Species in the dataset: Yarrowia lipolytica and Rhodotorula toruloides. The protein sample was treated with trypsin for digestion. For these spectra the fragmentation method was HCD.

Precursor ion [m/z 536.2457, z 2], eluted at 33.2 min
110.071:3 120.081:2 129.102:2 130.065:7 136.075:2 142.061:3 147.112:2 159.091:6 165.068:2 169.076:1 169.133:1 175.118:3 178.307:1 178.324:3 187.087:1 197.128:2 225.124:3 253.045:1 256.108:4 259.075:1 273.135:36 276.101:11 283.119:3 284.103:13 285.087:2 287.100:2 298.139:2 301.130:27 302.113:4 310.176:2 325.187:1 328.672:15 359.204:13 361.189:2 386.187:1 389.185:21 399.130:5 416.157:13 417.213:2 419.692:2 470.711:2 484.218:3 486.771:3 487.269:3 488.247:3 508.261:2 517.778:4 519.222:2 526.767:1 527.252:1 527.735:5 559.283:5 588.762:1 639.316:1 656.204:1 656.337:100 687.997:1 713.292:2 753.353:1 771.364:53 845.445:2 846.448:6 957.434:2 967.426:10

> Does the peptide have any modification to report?
None to report.

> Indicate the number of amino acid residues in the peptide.
9 residues long.

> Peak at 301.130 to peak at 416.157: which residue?
Peak-to-peak difference 115.027; matches aspartate (D), residue mass 115.027.

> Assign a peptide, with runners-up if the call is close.
1. NWDPAEPSR - very strong

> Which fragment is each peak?
159.091: Imm-W, 175.118: y1, 273.135: a2, 283.119: b2-H2O, 284.103: b2-NH3, 298.139: internal-PAE, 301.130: b2, 302.113: internal-WD, 328.672: y6 2+, 359.204: y3, 386.187: y7 2+, 399.130: b3-NH3, 416.157: b3, 470.711: y8-NH3 2+, 488.247: y4, 527.735: p-NH3 2+, 559.283: y5, 656.337: y6, 713.292: b6, 753.353: y7-H2O, 771.364: y7, 957.434: y8

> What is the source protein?
Cystathionine gamma-synthase (AAT19DRAFT_16725, A0A2T0A462, Rhodotorula toruloides), residues 54 to 62 (other genes whose proteins hold it: 2).